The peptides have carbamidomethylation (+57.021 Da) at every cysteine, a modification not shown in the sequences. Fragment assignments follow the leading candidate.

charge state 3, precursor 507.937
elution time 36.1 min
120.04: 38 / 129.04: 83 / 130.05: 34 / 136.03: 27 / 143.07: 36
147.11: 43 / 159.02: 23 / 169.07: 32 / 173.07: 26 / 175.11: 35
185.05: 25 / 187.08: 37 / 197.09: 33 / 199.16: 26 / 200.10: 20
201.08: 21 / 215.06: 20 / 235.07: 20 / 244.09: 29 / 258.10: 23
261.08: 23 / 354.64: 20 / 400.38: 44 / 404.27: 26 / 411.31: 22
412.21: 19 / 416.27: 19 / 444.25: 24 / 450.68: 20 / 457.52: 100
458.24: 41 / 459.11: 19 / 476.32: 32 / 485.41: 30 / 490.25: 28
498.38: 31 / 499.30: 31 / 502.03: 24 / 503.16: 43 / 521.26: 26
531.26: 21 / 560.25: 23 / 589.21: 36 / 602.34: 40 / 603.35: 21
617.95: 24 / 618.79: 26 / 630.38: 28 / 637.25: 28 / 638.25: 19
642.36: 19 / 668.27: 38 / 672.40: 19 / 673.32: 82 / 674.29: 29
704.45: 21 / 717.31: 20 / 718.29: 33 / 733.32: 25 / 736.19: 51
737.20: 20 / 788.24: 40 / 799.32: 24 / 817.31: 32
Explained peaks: 175.11 is y1+; 258.10 is y2-H2O+ or b2-NH3+; 404.27 is y3+; 503.16 is y4+; 602.34 is y5+; 603.35 is y5+ isotope; 637.25 is b5+; 673.32 is y6+; 704.45 is y12++; 736.19 is b6+; 737.20 is b6+ isotope
Peptide candidates: {"NCHPQVIAVVQTR": "99%"}
Modified residues: only the fixed ones
Formula: C64H108N22O19S
Source protein: glycine dehydrogenase (aminomethyl-transferring) (A0A913YKH8)
Location: 57-69
Neutral mass: 1520.789 Da

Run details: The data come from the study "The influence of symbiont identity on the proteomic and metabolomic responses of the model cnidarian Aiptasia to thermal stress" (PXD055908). Material from Exaiptasia diaphana was analysed. Recorded for this sample: material: host tissue fraction (symbionts removed). Digestion was done with trypsin. Acquired on Orbitrap Fusion Lumos with HCD. Fragment tolerance: 0.5 m/z.